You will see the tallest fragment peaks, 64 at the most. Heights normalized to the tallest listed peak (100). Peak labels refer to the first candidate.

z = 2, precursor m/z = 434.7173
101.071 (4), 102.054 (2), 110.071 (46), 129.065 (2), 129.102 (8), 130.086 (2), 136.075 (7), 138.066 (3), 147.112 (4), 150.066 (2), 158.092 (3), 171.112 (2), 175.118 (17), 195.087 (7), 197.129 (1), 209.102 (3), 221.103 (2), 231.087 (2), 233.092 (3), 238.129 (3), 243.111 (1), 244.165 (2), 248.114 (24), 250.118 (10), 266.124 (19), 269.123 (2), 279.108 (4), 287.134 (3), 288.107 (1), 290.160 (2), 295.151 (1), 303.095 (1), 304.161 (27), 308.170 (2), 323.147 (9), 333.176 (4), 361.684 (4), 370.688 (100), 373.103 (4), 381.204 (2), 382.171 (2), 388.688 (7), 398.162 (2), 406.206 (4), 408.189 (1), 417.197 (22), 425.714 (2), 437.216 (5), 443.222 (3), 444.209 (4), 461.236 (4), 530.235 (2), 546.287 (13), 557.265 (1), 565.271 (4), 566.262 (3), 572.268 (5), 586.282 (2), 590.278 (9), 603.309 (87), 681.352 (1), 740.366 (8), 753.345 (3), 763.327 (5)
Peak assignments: 175.118 y1 +R, 304.161 y2 +E, 546.287 y4 +IE, 603.309 y5 +G, 740.366 y6 +H, 370.688 y6++, 406.206 y7++ +A, 129.065 b2 +GA, 266.124 b3 +H, 323.147 b4 +G, 565.271 b6 +IE, 158.092 y1-NH3, 287.134 y2-NH3, 586.282 y5-NH3, 361.684 y6-H2O++, 248.114 b3-H2O, 101.071 a2, 238.129 a3, 295.151 a4, 425.714 parent-H2O++, 171.112 internal GI, 195.087 internal HG, 209.102 internal AH, 308.170 internal HGI, 437.216 internal HGIE, 102.054 imm. E, 110.071 imm. H
Top hit: GAHGIEER (0.50) / GAHGLEER (0.50)
These differ only by I and L, which have the same mass.
Observed mass: 867.420 Da

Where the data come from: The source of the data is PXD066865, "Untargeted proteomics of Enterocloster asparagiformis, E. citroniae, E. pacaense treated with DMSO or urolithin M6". The sample: material: cell lysate; treatment: vehicle (DMSO); time: 4 h. Digestion: trypsin. Acquired on Orbitrap Fusion.